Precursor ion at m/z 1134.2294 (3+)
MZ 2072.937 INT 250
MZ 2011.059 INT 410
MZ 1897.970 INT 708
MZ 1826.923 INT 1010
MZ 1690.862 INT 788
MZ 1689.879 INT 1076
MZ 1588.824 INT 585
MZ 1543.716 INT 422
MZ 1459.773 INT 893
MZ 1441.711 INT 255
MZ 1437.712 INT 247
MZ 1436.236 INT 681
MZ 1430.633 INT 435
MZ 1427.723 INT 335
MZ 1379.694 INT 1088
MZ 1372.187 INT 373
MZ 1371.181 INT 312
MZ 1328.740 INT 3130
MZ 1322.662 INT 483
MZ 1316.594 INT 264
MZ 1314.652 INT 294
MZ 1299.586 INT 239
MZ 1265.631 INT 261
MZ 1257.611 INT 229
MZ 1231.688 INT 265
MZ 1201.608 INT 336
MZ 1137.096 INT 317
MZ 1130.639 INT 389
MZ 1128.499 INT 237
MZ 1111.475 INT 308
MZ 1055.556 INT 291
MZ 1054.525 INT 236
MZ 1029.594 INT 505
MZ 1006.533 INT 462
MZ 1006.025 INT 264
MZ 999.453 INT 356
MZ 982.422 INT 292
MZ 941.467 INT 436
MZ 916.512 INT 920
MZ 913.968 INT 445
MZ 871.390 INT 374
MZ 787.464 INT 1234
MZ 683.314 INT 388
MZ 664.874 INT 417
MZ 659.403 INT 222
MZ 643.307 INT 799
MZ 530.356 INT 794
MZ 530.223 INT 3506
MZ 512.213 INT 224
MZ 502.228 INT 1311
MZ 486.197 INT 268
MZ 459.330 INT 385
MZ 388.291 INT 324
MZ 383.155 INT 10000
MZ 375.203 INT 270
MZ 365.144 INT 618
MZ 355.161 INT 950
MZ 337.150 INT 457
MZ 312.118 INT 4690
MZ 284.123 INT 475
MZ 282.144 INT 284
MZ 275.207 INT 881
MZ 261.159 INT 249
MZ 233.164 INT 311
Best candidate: [Gln->pyro-Glu]-QAEAFLNNQEYVLAHTEMPTTLEGAEAAIKK
Match probability: 99%
Modifications: cyclisation to pyroglutamate on the N-terminus
Theoretical neutral mass: 3399.6657 Da
Share of listed intensity explained: 89%
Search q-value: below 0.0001
Protein: Spectrin beta chain, non-erythrocytic 1 (Sptbn1, Q62261)
Location: 1180-1210
Protein's organism: Mus musculus
Measured neutral mass: 3399.666 Da
Peak labels: 275.21 (y2+), 388.29 (y3+), 459.33 (y4+), 530.36 (y5+), 659.40 (y6+), 787.46 (y8+), 916.51 (y9+), 1029.59 (y10+), 1130.64 (y11+), 1231.69 (y12+), 1328.74 (y13+), 664.87 (y13++), 1459.77 (y14+), 1588.82 (y15+), 1689.88 (y16+), 1826.92 (y17+), 913.97 (y17++), 1897.97 (y18+), 2011.06 (y19+), 1006.03 (y19++), 1055.56 (y20++), 1137.10 (y21++), 1201.61 (y22++), 1265.63 (y23++), 1322.66 (y24++), 1379.69 (y25++), 1436.24 (y26++), 312.12 (b3+), 383.16 (b4+), 530.22 (b5+), 643.31 (b6+), 871.39 (b8+), 999.45 (b9+), 1128.50 (b10+), 2072.94 (b18+), 1371.18 (y25-NH3++), 1427.72 (y26-NH3++), 365.14 (b4-H2O+), 512.21 (b5-H2O+), 982.42 (b9-NH3+), 1111.48 (b10-NH3+), 284.12 (a3+), 355.16 (a4+), 502.23 (a5+), 233.16 (int(FL-CO)), 261.16 (int(FL)), 375.20 (int(FLN)), 486.20 (int(NNQE)), 1006.53 (y19++ iso1)

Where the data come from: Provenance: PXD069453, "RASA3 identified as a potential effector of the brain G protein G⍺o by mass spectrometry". Species: Mus musculus. Sample conditions: material: whole brain lysate immunoprecipitate; treatment: anti-Gαo IP, GTPγS; dose: 100 µM nucleotide; extract: gel plug in-gel tryptic digest. Digest: trypsin. Instrument = Q Exactive Plus.